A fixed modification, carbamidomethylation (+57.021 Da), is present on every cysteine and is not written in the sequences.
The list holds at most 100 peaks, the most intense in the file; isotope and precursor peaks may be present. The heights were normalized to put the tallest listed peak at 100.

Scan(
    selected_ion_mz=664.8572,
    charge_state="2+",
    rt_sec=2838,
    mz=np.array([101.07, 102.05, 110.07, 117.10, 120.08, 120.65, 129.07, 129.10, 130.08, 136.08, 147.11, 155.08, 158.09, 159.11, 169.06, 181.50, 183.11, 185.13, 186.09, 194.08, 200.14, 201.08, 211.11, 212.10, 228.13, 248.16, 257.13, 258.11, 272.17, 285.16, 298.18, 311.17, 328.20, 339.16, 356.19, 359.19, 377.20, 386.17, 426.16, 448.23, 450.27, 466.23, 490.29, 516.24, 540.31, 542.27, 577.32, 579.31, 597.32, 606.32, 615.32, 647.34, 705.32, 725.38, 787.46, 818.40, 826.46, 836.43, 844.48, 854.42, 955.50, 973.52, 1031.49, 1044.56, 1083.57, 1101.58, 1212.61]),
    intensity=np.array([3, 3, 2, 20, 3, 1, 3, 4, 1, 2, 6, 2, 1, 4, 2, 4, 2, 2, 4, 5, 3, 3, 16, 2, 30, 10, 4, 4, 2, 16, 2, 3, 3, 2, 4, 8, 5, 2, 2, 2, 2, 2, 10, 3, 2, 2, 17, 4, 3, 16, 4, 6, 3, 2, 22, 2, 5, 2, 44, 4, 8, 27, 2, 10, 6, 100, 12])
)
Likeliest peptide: VQGAEGPLSLETK
Probability correct: 99%
Elemental formula: C57H97N15O21 | Calculated monoisotopic mass: 1327.6983 Da | Mass error: +1.1 ppm | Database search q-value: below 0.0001 | Protein's organism: Toxoplasma gondii | Order taken from the database: P7-L8
Peak identities:
ion	m/z
Imm-Q	101.07
Imm-E	102.05
GA internal	129.07
y1-H2O	129.10
y1-NH3	130.08
y1	147.11
GP internal	155.08
QG-CO internal	158.09
QG internal	186.09
a2	200.14
b2-NH3	211.11
b2	228.13
y2	248.16
QGA internal	257.13
GAE internal	258.11
b3	285.16
PLS internal	298.18
a4	328.20
b4-NH3	339.16
b4	356.19
y3-H2O	359.19
y3	377.20
y4	490.29
PLSLE internal	540.31
y5	577.32
y12-H2O²⁺	606.32
y12²⁺	615.32
y7	787.46
y8	844.48
y9-H2O	955.50
y9	973.52
y10	1044.56
y11-H2O	1083.57
y11	1101.58
y12-NH3	1212.61

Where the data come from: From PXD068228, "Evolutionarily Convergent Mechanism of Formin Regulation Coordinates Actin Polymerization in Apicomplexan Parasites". The sample was obtained from Toxoplasma gondii ME49. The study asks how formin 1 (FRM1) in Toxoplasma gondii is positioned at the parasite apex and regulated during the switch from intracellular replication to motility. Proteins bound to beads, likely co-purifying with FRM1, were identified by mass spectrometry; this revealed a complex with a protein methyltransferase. Proteins were proteolysed with trypsin. The mass spectrometer was Orbitrap Eclipse.